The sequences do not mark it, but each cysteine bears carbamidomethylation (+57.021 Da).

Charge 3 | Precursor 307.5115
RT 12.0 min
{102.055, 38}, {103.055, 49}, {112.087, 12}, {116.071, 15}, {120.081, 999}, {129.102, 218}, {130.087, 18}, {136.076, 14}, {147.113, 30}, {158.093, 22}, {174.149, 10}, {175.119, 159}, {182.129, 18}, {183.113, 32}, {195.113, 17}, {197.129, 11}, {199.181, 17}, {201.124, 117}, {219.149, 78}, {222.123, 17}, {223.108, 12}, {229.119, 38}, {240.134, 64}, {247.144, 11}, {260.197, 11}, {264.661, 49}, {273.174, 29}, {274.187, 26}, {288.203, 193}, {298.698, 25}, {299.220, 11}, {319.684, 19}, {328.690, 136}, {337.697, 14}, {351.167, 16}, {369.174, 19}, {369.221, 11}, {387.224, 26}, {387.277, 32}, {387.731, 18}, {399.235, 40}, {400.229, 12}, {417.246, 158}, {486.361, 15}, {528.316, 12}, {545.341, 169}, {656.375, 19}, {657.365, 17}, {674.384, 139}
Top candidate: FVEKEIR
Confidence: secure, 99%
Modified residues: none
Monoisotopic mass: 919.5127 Da
Precursor mass error: -0.0 ppm
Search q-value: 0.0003
Order not shown by the fragments: F1-V2
Peak labels: 102.06: imm E, 112.09: imm R-17, 120.08: imm F, 158.09: y1-17, 175.12: y1, 201.12: internal VE-28, 219.15: a2, 229.12: internal VE, 247.14: b2, 264.66: y4-17^2, 273.17: y4^2, 288.20: y2, 328.69: y5-18^2, 337.70: y5^2, 399.24: y3-18, 417.25: y3, 528.32: y4-17, 545.34: y4, 656.38: y5-18, 674.38: y5

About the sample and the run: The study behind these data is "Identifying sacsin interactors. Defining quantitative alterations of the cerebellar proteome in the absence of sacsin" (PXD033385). The study's record names Homo sapiens and Mus musculus. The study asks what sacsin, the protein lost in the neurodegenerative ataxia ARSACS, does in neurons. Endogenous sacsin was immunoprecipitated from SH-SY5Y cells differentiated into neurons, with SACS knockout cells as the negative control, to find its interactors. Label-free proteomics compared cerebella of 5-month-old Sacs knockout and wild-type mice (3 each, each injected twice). Sample conditions: strain: SH-SY5Y; material: SH-SY5Y cells differentiated into neurons; genotype: wild type; treatment: anti-sacsin immunoprecipitation; extract: sacsin immunoprecipitation eluate; method: Q Exactive HF. The digesting enzyme was trypsin. The data were collected using HCD fragmentation.